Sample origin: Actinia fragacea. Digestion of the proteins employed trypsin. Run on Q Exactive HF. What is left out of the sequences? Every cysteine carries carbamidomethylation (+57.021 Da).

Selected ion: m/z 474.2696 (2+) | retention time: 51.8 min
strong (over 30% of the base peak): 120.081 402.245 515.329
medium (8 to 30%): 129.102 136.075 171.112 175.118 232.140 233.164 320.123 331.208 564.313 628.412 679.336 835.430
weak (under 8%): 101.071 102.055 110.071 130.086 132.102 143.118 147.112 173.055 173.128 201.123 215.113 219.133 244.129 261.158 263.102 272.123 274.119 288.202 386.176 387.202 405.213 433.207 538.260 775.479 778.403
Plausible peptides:
#1 GDFLLAVGR (99%)
Modifications: none; Calculated monoisotopic mass: 946.5236 Da; Precursor mass error: +1.1 ppm; Intensity explained: 68%; Backbone bonds with an ion: 7 of 8; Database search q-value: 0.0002; Protein: Uncharacterized protein LOC116286319 (LOC116286319, A0A6P8H891); Position in protein: 246-254; Measured neutral mass: 946.525 Da
Annotated peaks:
120.081,immonium F
515.329,y5
402.245,y4
320.123,b3
628.412,y6
175.118,y1
331.208,y3
171.112,int. AV
233.164,int. FL-CO
232.140,y2
215.113,y2-NH3
143.118,int. AV-CO
405.213,a4
433.207,b4
173.055,b2
263.102,int. DF
261.158,int. FL
775.479,y7